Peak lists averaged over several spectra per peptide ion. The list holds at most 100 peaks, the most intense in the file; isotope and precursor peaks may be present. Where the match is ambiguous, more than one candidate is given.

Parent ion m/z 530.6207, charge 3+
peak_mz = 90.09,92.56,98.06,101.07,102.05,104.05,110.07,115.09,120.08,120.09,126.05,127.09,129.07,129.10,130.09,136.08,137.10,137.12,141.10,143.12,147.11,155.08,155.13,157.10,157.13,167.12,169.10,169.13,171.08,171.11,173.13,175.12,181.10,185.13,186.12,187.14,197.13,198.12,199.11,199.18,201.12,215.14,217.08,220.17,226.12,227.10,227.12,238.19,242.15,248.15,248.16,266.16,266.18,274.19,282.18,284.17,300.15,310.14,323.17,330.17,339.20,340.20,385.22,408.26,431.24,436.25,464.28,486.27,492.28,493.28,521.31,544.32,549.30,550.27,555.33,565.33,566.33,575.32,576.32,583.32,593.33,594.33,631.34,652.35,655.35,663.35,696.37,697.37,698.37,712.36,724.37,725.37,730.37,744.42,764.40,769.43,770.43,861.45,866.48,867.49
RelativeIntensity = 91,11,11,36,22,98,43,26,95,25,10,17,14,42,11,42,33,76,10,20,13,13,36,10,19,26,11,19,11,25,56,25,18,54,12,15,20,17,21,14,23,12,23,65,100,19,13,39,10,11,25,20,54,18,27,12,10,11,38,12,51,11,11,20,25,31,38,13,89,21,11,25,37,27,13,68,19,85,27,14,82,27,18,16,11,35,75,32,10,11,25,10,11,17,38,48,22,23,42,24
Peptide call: R[Label:13C(6)15N(4)]VPETMPPQLFEK[Label:13C(6)15N(2)] (confident)
Modified residues: a heavy SILAC label on R1 and a heavy SILAC label on K13
Calculated monoisotopic mass: 1588.8402 Da
Share of listed intensity explained: 50%
From protein: NAD(P)H dehydrogenase (quinone) (wrbA, P0A8G6)
Location: 38-50
Residues whose order the peaks leave open: R1-V2, P3-E4, P8-Q9
Peak assignments: 155.13 (y1), 284.17 (y2), 431.24 (y3), 544.32 (y4), 769.43 (y6), 385.22 (y6(2+)), 866.48 (y7), 266.18 (b2), 492.28 (b4), 593.33 (b5), 724.37 (b6), 137.12 (y1-H2O), 266.16 (y2-H2O), 655.35 (y5-NH3), 575.32 (b5-H2O), 238.19 (a2), 464.28 (a4), 565.33 (a5), 696.37 (a6), 323.17 (internal-PPQ), 339.20 (internal-PQL), 436.25 (internal-PPQL), 486.27 (internal-PQLF), 583.32 (internal-PPQLF), 712.36 (internal-PPQLFE), 101.07 (Q immonium), 102.05 (E immonium), 104.05 (M immonium), 120.08 (F immonium), 340.20 (internal-PQL isotope), 493.28 (b4 isotope), 566.33 (a5 isotope), 576.32 (b5-H2O isotope), 594.33 (b5 isotope), 697.37 (a6 isotope), 698.37 (a6 2nd isotope), 725.37 (b6 isotope), 770.43 (y6 isotope), 867.49 (y7 isotope)

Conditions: Taxon: Escherichia coli. Fragmentation type: HCD.